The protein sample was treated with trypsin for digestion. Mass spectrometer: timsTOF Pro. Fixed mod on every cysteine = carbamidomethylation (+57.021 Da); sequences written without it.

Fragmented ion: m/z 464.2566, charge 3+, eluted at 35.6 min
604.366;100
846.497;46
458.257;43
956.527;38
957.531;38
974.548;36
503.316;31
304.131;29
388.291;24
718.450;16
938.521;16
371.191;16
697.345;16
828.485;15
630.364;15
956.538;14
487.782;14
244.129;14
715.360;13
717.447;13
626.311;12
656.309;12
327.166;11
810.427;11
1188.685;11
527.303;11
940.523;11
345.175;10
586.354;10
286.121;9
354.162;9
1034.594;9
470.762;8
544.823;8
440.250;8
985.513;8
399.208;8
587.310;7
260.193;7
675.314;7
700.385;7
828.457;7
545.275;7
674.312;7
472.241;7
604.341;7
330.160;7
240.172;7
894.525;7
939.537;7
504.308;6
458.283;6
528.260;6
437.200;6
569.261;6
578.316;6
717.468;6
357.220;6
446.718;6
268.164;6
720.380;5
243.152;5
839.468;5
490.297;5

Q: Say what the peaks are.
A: 260.193: y2+ +IK; 388.291: y3+ +K; 503.316: y4+ +D; 604.366: y5+ +T; 717.447: y6+ +L; 846.497: y7+ +E; 974.548: y8+ +Q; 487.782: y8++; 1188.685: y10+ +TI; 630.364: y11++ +A; 304.131: b3+ +MAT; 545.275: b5+ +IQ; 674.312: b6+ +E; 586.354: y5-H2O+; 828.485: y7-H2O+; 956.538: y8-H2O+; 957.531: y8-NH3+; 286.121: b3-H2O+; 399.208: b4-H2O+; 656.309: b6-H2O+; 458.257: p-H2O+++; 244.129: int. DK; 327.166: int. TDK-H2O; 345.175: int. TDK; 371.191: int. IQE; 472.241: int. TIQE

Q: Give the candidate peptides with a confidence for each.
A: MATIQELTDKIK
Reliability: 99%